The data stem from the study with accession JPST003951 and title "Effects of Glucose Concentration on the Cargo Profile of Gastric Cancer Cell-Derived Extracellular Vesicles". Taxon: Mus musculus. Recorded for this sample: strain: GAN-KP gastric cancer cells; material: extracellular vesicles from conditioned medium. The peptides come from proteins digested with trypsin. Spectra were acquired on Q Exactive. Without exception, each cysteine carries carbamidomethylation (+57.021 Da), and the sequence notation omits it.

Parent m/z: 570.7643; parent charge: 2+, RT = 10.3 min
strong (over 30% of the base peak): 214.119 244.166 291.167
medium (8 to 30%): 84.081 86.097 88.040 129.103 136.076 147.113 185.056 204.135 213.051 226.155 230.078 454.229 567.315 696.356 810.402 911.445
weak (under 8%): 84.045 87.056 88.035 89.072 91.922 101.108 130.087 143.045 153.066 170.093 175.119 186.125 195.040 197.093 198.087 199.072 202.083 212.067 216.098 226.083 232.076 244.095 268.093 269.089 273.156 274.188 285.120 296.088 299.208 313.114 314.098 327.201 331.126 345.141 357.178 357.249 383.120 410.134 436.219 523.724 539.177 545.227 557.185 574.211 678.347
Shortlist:
#1 DNTNEIYSGK | 99%
Formula: C47H73N13O20
Theoretical neutral mass: 1139.5095 Da
Share of listed intensity explained: 59%
Organism: Mus musculus
Order taken from the database: D1-N2
Marked peaks:
* 147.113 = y1
* 204.135 = y2
* 291.167 = y3
* 454.229 = y4
* 567.315 = y5
* 696.356 = y6
* 810.402 = y7
* 911.445 = y8
* 230.078 = b2
* 331.126 = b3
* 574.211 = b5
* 129.103 = y1-H2O
* 130.087 = y1-NH3
* 186.125 = y2-H2O
* 273.156 = y3-H2O
* 436.219 = y4-H2O
* 678.347 = y6-H2O
* 212.067 = b2-H2O
* 213.051 = b2-NH3
* 313.114 = b3-H2O
* 314.098 = b3-NH3
* 557.185 = b5-NH3
* 88.040 = a1
* 202.083 = a2
* 198.087 = int(NT-H2O)
* 216.098 = int(NT)
* 226.083 = int(NE-H2O)
* 244.095 = int(NE)
* 345.141 = int(TNE)
* 357.178 = int(NEI)
* 84.045 = Imm-E-H2O
* 84.081 = Imm-K-NH3
* 86.097 = Imm-L/I
* 87.056 = Imm-N
* 101.108 = Imm-K
* 136.076 = Imm-Y